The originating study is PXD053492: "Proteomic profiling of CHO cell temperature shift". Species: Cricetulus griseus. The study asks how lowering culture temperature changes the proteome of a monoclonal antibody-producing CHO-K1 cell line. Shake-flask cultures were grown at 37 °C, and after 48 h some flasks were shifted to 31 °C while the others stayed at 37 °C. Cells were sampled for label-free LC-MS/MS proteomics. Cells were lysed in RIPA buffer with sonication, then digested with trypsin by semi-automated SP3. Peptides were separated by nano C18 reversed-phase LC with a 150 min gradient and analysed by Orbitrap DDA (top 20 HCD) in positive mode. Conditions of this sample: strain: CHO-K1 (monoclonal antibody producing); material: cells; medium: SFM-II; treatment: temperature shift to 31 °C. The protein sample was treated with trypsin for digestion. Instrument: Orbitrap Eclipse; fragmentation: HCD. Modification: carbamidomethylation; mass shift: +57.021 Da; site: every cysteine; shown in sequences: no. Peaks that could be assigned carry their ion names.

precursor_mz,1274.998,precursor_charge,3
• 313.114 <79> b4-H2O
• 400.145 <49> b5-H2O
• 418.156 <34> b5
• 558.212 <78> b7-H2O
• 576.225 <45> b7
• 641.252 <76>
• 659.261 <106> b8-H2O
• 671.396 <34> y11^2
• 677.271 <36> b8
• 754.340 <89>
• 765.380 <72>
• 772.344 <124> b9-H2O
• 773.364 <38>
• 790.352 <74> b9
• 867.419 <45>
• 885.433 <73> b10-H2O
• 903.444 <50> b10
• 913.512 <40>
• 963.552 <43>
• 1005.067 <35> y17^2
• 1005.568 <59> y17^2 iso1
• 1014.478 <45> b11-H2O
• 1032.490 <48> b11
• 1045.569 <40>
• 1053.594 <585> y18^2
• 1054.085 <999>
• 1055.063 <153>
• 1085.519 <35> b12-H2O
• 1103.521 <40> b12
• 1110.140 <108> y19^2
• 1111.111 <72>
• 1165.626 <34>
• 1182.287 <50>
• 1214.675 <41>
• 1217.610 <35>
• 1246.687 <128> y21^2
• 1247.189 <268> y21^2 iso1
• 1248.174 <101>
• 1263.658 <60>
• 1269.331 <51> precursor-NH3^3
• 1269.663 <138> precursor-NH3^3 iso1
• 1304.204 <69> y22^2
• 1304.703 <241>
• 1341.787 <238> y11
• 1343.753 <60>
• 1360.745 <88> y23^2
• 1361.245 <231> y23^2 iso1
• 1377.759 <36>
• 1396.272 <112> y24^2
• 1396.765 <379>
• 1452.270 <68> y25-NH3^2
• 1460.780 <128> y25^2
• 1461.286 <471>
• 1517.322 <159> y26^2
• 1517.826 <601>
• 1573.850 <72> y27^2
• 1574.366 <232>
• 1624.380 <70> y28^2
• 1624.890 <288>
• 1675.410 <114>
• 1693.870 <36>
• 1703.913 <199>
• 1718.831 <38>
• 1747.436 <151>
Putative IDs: {"DGSASGTTLLEALDCILPPTRPTDKPLRLPLQDVY": 0.90}
Modifications: only the fixed ones
Chemical formula: C168H276N44O55S
Calculated mass: 3821.9873 Da
Explained intensity: 42%
Cleavages seen: 13 of 34
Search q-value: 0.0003
Observed mass: 3821.972 Da
Specificity: one end was not made by the enzyme